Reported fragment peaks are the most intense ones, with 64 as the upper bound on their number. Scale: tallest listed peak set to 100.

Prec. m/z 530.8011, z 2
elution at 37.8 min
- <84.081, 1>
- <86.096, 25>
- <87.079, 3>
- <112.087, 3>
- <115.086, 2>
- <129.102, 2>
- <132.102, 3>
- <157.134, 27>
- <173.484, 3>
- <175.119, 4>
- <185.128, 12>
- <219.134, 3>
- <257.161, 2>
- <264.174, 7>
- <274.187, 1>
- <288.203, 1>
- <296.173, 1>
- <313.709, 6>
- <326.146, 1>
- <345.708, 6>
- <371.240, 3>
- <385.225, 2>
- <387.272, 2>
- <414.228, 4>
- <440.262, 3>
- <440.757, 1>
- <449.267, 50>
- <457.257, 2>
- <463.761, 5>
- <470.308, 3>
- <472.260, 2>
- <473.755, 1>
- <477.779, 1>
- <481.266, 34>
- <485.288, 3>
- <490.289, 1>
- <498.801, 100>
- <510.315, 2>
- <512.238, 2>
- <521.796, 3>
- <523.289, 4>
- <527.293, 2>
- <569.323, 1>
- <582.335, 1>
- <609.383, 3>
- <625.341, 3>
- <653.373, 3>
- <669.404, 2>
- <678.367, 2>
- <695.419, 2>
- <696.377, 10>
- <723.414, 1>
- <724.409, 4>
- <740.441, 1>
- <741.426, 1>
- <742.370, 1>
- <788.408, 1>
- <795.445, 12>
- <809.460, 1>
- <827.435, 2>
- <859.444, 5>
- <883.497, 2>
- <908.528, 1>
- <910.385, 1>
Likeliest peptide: ALADRM[Oxidation]LRV (firm, 99%)
Formula: C44H81N15O13S; Theoretical neutral mass: 1059.5859 Da; Precursor mass error: +1.6 ppm; Share of listed intensity explained: 50%; Cleavages seen: 6 of 8; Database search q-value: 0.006; Source protein: Cyclin-O (CCNO, P22674); Protein positions: 289-297; Protein's organism: Homo sapiens; Order not shown by the fragments: A1-L2, A3-D4
Assignments:
86.096,imm(L/I)
112.087,imm(R-NH3)
157.134,a2
185.128,b2
257.161,y2-NH3
274.187,y2
313.709,y5-CH4SO++
345.708,y5++
387.272,y3
470.308,y4-CH4SO
472.260,b8++
498.801,precursor-CH4SO++
521.796,precursor-H2O++
527.293,b5
723.414,b7-CH4SO
788.408,y6-NH3
859.444,y7-NH3

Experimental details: The sample was prepared from Homo sapiens. Sample details: run type: fraction series; strain: SK-N-MC expressing HLA-A*02:01; material: cells; health: Ewing sarcoma; treatment: interferon gamma; dose: 100 IU/mL; time: 24 h; extract: HLA class I peptides (bb7.2 immunoprecipitation); fraction: 10. These are peptides measured without any protease digest. For these measurements the instrument was Orbitrap Fusion and fragmentation was done by HCD.